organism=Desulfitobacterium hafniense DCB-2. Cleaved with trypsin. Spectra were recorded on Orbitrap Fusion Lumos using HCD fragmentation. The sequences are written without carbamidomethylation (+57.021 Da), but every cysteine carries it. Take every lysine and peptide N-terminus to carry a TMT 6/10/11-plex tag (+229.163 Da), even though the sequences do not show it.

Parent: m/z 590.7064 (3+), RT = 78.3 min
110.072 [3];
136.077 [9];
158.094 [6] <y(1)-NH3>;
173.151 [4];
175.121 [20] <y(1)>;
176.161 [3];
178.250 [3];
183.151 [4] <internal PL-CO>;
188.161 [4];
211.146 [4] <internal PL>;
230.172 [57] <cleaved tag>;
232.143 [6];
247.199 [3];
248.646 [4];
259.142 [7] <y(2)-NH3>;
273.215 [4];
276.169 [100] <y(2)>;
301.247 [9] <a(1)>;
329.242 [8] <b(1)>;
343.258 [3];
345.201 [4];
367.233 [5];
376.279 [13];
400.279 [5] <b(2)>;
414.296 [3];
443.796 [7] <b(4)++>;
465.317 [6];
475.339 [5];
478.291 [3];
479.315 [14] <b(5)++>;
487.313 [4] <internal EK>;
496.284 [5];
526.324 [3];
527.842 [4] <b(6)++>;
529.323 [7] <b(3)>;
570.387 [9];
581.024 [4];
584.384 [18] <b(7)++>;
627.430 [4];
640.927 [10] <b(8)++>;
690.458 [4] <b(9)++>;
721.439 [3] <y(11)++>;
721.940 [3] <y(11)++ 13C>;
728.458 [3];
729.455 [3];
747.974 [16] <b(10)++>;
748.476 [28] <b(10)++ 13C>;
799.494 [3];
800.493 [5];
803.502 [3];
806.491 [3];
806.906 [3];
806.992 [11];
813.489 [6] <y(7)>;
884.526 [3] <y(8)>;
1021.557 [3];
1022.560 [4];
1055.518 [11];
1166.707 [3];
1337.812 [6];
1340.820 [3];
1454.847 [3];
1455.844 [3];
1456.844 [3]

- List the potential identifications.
  VAEKAPLIVDTR
Est. probability: 99%
Other possibilities: none found

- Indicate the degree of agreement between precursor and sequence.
  A theoretical m/z of 590.7012 puts the error at +8.9 ppm.

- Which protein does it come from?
  Nucleotide sugar dehydrogenase (Dhaf_4504, B8FWK7), residues 424 to 435.

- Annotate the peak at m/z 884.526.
  m/z 884.526 is identified as y(8), representing the last 8 residues (APLIVDTR), charge 1+.

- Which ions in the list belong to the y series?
  y1, y2, y7, y8 and y11.